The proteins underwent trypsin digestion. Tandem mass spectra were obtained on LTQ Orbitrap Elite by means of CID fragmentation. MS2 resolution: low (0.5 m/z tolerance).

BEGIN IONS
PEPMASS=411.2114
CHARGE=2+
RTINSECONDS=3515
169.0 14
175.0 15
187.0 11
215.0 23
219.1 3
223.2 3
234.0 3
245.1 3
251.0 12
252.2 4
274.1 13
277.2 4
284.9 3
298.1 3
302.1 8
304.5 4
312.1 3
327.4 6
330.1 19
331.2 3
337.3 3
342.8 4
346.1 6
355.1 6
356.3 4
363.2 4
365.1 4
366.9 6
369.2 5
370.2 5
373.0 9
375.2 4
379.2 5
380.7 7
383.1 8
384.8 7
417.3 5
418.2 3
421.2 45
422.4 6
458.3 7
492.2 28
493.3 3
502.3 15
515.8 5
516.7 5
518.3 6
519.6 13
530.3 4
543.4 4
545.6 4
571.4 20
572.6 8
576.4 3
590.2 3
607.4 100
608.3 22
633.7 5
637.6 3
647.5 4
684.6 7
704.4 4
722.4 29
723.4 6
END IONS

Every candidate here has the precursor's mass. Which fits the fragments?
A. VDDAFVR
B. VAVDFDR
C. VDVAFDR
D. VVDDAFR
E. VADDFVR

Choice A (VDDAFVR). How many b and y ions match? 10 for A, 4 for B, 7 for C, 4 for D and 5 for E.

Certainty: near certain
Annotated peaks: y1 = 175.0, a2 = 187.0, b2 = 215.0, y2 = 274.1, a3 = 302.1, b3-H2O = 312.1, b3 = 330.1, b4-H2O = 383.1, y3 = 421.2, y3 iso1 = 422.4, y4 = 492.2, y4 iso1 = 493.3, y5 = 607.4, y5 iso1 = 608.3, y6 = 722.4, y6 iso1 = 723.4